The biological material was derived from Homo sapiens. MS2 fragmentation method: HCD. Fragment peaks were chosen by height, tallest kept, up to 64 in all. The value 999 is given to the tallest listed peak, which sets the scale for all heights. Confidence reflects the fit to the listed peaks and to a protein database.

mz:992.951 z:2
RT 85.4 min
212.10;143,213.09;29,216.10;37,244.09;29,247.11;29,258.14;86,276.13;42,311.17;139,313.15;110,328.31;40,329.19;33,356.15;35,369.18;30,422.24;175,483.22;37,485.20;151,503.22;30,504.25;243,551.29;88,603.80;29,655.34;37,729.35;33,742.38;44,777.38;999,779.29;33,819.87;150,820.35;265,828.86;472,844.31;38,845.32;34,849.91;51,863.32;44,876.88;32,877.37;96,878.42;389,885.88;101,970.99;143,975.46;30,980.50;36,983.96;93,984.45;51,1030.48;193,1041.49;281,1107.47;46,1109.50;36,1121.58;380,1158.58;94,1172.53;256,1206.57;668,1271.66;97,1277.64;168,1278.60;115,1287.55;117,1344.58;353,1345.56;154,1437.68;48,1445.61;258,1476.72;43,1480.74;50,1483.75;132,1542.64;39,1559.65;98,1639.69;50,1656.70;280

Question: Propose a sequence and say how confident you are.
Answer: LTNPNTGDMYTPEEFQK 99%

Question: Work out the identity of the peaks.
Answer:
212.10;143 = NP internal,213.09;29 = unassigned,216.10;37 = TN internal,244.09;29 = unassigned,247.11;29 = unassigned,258.14;86 = y2-NH3+,276.13;42 = FQ internal,311.17;139 = b3-H2O+,313.15;110 = TNP internal,328.31;40 = unassigned,329.19;33 = b3+,356.15;35 = PEE internal,369.18;30 = unassigned,422.24;175 = y3+,483.22;37 = unassigned,485.20;151 = PNTGD internal,503.22;30 = PEEF internal,504.25;243 = unassigned,551.29;88 = y4+,603.80;29 = unassigned,655.34;37 = unassigned,729.35;33 = unassigned,742.38;44 = unassigned,777.38;999 = y6+,779.29;33 = unassigned,819.87;150 = y14-H2O++,820.35;265 = y14-NH3++,828.86;472 = y14++,844.31;38 = unassigned,845.32;34 = unassigned,849.91;51 = unassigned,863.32;44 = unassigned,876.88;32 = y15-H2O++,877.37;96 = y15-NH3++,878.42;389 = y7+,885.88;101 = y15++,970.99;143 = unassigned,975.46;30 = unassigned,980.50;36 = unassigned,983.96;93 = precursor-H2O++,984.45;51 = precursor-NH3++,1030.48;193 = unassigned,1041.49;281 = y8+,1107.47;46 = b10+,1109.50;36 = unassigned,1121.58;380 = unassigned,1158.58;94 = unassigned,1172.53;256 = y9+,1206.57;668 = unassigned,1271.66;97 = unassigned,1277.64;168 = unassigned,1278.60;115 = unassigned,1287.55;117 = y10+,1344.58;353 = y11+,1345.56;154 = unassigned,1437.68;48 = unassigned,1445.61;258 = y12+,1476.72;43 = unassigned,1480.74;50 = unassigned,1483.75;132 = unassigned,1542.64;39 = y13-NH3+,1559.65;98 = y13+,1639.69;50 = y14-NH3+,1656.70;280 = y14+

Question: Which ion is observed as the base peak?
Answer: mz=777.38; ion=y6+; description=the last 6 residues (PEEFQK), charge 1+